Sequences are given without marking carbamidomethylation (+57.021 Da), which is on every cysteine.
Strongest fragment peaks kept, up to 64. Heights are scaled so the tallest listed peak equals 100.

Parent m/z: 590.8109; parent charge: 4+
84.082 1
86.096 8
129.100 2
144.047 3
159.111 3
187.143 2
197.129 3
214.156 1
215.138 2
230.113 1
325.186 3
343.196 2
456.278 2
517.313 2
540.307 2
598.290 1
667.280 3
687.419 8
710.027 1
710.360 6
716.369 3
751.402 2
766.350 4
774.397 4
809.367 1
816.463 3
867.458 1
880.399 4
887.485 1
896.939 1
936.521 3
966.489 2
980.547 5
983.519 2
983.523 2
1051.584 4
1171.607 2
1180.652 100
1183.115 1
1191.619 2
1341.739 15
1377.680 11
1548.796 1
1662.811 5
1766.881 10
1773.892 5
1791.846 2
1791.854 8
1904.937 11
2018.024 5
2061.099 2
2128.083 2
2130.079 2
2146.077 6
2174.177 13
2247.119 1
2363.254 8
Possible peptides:
  LTQILEDAVGEHAPPMVNNRR (confidence 99%)
Modifications: none
Molecular formula: C100H166N32O32S
Mass error: +3.3 ppm
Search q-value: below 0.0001
Observed mass: 2359.214 Da
Order not shown by the fragments: A8-E11, H12-A13, P14-R21
Fragment matches: b13 at 1377.680; y17 at 1904.937; immonium L/I at 86.096; y16 at 1791.854; y19 at 2146.077; y15 at 1662.811; y18 at 2018.024; y14++ at 774.397; b2-H2O at 197.129; b3-H2O at 325.186; y8 at 983.519; y8-NH3 at 966.489; y10 at 1191.619; a2 at 187.143; y19-H2O at 2128.083; b3 at 343.196; b2 at 215.138; b4 at 456.278; y20 at 2247.119

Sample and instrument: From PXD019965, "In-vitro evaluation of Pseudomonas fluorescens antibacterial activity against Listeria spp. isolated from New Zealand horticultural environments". The sample was sourced from Pseudomonas fluorescens. Experimental condition: material: cells; medium: BHI broth; time: 24 h growth; extract: whole-cell lysate, tryptic digest. Enzyme: trypsin. Spectra were acquired on TripleTOF 6600.